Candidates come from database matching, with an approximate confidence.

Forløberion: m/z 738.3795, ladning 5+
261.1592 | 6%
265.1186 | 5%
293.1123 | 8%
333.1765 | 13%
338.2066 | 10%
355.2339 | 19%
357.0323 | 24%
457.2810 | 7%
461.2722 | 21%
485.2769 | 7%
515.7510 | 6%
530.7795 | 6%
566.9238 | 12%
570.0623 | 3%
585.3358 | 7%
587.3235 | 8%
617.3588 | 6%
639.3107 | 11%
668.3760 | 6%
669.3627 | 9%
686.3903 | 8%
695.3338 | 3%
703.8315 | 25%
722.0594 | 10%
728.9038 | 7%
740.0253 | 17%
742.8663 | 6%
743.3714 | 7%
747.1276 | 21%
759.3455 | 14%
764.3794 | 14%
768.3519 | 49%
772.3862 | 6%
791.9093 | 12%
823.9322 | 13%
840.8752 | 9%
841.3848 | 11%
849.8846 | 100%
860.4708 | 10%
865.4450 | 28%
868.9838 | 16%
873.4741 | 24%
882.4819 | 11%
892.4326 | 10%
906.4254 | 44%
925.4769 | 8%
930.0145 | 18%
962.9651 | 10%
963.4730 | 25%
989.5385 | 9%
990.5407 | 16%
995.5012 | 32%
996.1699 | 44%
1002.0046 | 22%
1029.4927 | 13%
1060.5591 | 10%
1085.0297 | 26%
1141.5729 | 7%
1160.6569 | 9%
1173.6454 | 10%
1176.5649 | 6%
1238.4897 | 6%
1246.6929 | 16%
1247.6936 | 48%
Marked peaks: 849.88 [y14(2+)], 768.35 [y13(2+)], 906.43 [y15(2+)], 995.50 [y26(3+)], 703.83 [y12(2+)], 873.47 [b16-H2O(2+)], 461.27 [y4], 355.23 [b3], 930.01 [b17-H2O(2+)], 764.38 [y7], 759.35 [y13-H2O(2+)], 823.93 [b15-H2O(2+)], 333.18 [y3], 1029.49 [y9], 566.92 [y14(3+)], 882.48 [b16(2+)], 639.31 [y11(2+)], 962.97 [y16(2+)], 338.21 [b3-NH3], 892.43 [y8], 840.88 [y14-H2O(2+)], 686.39 [b6-H2O], 293.11 [internal YE], 585.34 [b5-H2O], 485.28 [b4-NH3], 261.16 [internal LF], 1176.56 [y10], 265.12 [internal YE-CO]
Best hit: QLLFTTPNLNQHISGVILYEETFHQSTDKGEK 90%
Molecular formula: C165H255N43O53
Monoisotopic mass: 3686.8580 Da
Share of listed intensity explained: 52%
Bond coverage: 14 of 31
Protein's organism: Caenorhabditis elegans
Precursor neutral mass: 3686.861 Da
Order taken from the database: Q1-L3, F4-T6, P7-V16, S26-D28, G30-K32

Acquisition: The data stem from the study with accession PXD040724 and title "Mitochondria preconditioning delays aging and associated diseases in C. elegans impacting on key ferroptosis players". Sample species: Caenorhabditis elegans. The sample: material: whole worms; extract: tryptic digest of worm lysate. Digestion protease: trypsin. The peptides were measured on Q Exactive.